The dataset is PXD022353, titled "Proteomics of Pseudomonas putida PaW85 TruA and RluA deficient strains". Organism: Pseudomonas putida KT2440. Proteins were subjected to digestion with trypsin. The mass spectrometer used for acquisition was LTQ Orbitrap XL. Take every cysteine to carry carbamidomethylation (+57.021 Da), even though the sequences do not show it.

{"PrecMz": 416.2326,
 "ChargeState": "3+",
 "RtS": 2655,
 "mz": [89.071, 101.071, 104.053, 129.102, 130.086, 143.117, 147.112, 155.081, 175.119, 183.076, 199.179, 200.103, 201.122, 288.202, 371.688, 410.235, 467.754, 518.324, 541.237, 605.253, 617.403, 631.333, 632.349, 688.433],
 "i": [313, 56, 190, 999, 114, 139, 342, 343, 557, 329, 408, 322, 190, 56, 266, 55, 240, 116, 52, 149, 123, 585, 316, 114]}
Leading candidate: QALDMAVDKKK
Posterior probability: 0.99
Elemental formula: C53H95N15O17S
Share of listed intensity explained: 48%
Cleavages seen: 7 of 10
From protein: Dipeptide ABC transporter-periplasmic binding protein (dppA-III, Q88PG5)
Location: 317-327
Taxon: Pseudomonas putida
Measured neutral mass: 1245.676 Da
Order not fixed by the main ion series: Q1-A2, D8-K10
What each peak is: y1 = 147.112; y4 = 518.324; y5 = 617.403; y6 = 688.433; y7^2 = 410.235; y8^2 = 467.754; b2 = 200.103; y1-H2O = 129.102; y1-NH3 = 130.086; b2-NH3 = 183.076; b5-H2O = 541.237; a1 = 101.071; immonium M = 104.053